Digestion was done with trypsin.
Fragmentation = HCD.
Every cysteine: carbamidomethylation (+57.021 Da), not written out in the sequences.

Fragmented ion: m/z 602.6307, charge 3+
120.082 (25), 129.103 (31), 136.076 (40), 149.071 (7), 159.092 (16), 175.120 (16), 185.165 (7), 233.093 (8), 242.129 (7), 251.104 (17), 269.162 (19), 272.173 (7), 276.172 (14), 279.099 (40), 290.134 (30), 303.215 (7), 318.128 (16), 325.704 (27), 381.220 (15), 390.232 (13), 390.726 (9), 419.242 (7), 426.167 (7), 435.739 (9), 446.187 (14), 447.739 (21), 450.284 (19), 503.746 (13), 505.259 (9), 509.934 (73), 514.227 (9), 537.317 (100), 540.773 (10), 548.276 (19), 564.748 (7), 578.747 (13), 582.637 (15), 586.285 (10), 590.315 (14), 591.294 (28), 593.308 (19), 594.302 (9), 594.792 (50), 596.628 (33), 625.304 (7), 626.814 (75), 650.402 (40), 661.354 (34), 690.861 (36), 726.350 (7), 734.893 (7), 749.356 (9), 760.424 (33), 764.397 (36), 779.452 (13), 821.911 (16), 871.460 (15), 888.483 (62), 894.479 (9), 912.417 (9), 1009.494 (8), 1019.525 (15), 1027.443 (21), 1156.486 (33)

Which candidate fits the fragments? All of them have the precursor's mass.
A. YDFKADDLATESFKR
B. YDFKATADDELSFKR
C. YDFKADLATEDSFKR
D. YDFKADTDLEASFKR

Candidate B, YDFKATADDELSFKR.

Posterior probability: 0.99
Fragment ions:
| m/z | ion |
|---|---|
| 120.082 | immonium F |
| 136.076 | immonium Y |
| 175.120 | y1 |
| 251.104 | a2 |
| 269.162 | y4^2 |
| 276.172 | internal-FK |
| 279.099 | b2 |
| 303.215 | y2 |
| 325.704 | y5^2 |
| 381.220 | y6-H2O^2 |
| 426.167 | b3 |
| 447.739 | y7^2 |
| 450.284 | y3 |
| 505.259 | y8^2 |
| 509.934 | y13^3 |
| 514.227 | b9^2 |
| 537.317 | y4 |
| 540.773 | y9^2 |
| 548.276 | y14^3 |
| 578.747 | b10^2 |
| 591.294 | y10^2 |
| 596.628 | precursor-H2O^3 |
| 625.304 | b5 |
| 626.814 | y11^2 |
| 650.402 | y5 |
| 690.861 | y12^2 |
| 726.350 | b6 |
| 764.397 | y13^2 |
| 779.452 | y6 |
| 821.911 | y14^2 |
| 894.479 | y7 |
| 912.417 | b8 |
| 1009.494 | y8 |
| 1027.443 | b9 |
| 1156.486 | b10 |